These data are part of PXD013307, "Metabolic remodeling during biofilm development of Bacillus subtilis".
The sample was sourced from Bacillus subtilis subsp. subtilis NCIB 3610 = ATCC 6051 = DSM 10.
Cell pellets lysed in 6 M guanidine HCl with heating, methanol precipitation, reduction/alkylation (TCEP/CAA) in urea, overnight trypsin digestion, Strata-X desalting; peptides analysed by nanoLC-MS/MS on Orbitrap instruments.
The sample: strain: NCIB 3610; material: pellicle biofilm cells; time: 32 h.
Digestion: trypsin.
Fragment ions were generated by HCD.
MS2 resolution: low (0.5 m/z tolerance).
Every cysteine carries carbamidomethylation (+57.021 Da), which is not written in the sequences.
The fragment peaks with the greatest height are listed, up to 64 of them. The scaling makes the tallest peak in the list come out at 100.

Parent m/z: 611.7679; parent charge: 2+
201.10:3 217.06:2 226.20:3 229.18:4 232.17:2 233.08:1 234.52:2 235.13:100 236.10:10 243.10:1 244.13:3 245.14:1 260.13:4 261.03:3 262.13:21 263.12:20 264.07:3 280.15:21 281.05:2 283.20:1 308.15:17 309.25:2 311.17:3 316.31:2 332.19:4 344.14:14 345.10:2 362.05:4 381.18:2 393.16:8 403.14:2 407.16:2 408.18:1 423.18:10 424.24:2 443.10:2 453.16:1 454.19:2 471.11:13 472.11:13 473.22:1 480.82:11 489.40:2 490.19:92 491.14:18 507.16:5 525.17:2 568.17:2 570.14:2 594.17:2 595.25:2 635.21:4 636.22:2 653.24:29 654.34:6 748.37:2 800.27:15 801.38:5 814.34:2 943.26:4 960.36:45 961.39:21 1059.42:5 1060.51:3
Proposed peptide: YVCFYPMDK, probability 99%
Formula: C57H79N11O15S2
Precursor error: +1.1 ppm
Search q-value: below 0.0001
From protein: Coproheme decarboxylase (chdC, P39645)
Residues: 146-154
Observed mass: 1221.521 Da
Residues the ladder does not order: D8-K9
Ions assigned:
235.13,a2
244.13,y2-18
262.13,y2
263.12,b2
393.16,y3
423.18,b3
424.24,b3 iso1
480.82,y7^2
490.19,y4
491.14,y4 iso1
635.21,y5-18
653.24,y5
654.34,y5 iso1
800.27,y6
801.38,y6 iso1
960.36,y7
961.39,b7
1059.42,y8
1060.51,y8 iso1